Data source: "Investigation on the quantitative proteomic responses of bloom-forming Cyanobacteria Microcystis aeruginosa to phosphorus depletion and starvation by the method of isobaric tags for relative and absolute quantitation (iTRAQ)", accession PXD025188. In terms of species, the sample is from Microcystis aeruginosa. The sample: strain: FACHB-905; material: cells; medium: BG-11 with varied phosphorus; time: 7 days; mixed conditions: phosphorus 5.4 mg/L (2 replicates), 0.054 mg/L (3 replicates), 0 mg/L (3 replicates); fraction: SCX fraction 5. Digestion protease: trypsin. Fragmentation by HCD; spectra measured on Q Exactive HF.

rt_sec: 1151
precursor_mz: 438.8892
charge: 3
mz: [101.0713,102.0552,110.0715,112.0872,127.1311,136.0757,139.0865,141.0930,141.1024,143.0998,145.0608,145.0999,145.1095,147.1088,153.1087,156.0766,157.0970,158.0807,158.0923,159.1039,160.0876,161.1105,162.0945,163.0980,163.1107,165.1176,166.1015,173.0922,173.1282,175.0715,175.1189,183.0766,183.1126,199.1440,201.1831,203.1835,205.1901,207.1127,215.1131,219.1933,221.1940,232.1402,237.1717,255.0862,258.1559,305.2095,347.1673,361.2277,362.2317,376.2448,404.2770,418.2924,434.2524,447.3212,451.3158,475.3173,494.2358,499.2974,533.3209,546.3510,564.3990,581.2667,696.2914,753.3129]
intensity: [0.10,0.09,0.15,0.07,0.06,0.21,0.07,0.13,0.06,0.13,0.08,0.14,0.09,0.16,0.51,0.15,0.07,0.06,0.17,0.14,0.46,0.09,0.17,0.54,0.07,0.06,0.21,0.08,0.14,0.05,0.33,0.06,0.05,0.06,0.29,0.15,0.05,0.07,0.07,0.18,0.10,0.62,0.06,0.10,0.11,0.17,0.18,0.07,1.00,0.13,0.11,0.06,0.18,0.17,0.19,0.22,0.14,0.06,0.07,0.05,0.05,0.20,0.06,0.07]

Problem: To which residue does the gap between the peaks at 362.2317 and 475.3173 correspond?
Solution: Taking the difference yields 113.0856, in agreement with leucine or isoleucine (L/I), residue mass 113.0841.

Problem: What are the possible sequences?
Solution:
1. (itraq8)-GISGN(deam)SFDGR, 98%

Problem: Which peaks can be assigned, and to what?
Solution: 112.0872 -> R-17 immonium | 158.0923 -> y1-17 | 175.1189 -> y1 | 215.1131 -> y2-17 | 232.1402 -> y2 | 305.2095 -> tag ion | 347.1673 -> y3 | 362.2317 -> b1 | 447.3212 -> a2 | 475.3173 -> b2 | 494.2358 -> y4 | 581.2667 -> y5 | 696.2914 -> y6 | 753.3129 -> y7

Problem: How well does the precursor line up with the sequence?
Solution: Since the calculated m/z is 438.8912, the error works out to -4.6 ppm.

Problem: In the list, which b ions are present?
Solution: b1 and b2.

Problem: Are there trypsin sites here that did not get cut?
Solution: No, none.

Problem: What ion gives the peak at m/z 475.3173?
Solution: At m/z 475.3173 the ion is b2, which denotes the first 2 residues (GI), charge 1+.